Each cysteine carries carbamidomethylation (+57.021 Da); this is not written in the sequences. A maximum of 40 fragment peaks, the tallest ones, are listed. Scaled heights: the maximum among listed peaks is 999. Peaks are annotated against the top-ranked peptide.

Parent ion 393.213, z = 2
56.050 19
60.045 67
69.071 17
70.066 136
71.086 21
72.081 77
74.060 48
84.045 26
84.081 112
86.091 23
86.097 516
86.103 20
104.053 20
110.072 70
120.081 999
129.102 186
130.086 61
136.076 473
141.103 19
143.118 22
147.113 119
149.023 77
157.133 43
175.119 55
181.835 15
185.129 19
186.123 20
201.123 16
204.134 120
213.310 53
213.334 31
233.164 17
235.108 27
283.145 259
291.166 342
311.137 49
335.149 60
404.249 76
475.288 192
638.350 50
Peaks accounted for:
| m/z | ion |
|---|---|
| 147.11 | y1 |
| 204.13 | y2 |
| 291.17 | y3 |
| 404.25 | y4 |
| 475.29 | y5 |
| 638.35 | y6 |
| 311.14 | b2 |
| 129.10 | y1-H2O |
| 130.09 | y1-NH3 |
| 186.12 | y2-H2O |
| 283.15 | a2 |
| 157.13 | AL-CO internal |
| 185.13 | AL internal |
| 201.12 | LS internal |
| 235.11 | YA internal |
| 60.05 | imm S |
| 84.08 | imm K-NH3 |
| 86.10 | imm L/I |
| 120.08 | imm F |
| 136.08 | imm Y |
Peptide candidates:
1. FYALSGK [0.99]
Elemental formula: C38H56N8O10; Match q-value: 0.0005; Source protein: Calreticulin (DPMN_030533, A0A9D4RI67); Residues: 75-81

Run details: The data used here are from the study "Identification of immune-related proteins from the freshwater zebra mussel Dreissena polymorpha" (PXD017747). Origin (species): Dreissena polymorpha. Proteolytic enzyme: trypsin. Spectra were acquired on Q Exactive HF.